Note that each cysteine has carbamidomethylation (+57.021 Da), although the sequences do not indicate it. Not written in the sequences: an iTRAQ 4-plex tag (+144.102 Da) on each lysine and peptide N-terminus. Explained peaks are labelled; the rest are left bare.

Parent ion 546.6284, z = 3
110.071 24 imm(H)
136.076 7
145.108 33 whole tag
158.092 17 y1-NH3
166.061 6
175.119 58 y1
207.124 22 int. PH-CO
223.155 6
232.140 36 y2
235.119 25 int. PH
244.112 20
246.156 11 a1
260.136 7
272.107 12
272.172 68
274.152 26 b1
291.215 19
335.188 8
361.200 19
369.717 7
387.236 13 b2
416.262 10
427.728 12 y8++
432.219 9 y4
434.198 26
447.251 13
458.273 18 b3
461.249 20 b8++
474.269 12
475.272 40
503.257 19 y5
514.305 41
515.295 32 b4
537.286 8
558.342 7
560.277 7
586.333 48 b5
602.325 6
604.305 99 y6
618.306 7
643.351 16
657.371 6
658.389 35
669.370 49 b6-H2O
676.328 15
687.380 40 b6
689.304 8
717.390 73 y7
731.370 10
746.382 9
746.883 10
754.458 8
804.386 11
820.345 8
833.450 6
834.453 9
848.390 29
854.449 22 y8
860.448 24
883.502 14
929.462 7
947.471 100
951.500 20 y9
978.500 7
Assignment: EIAGATPHITAAEGR (prob. 99%)
PTMs: only the fixed ones
Theoretical neutral mass: 1636.8655 Da
Error: -1.3 ppm
Matched intensity: 51%
Protein's organism: Mus musculus
Neutral mass: 1636.863 Da
Order not shown by the fragments: A12-E13

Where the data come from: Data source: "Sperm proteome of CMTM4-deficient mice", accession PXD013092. The material is from Mus musculus. The digest was prepared with trypsin. Analysis was carried out on Q Exactive.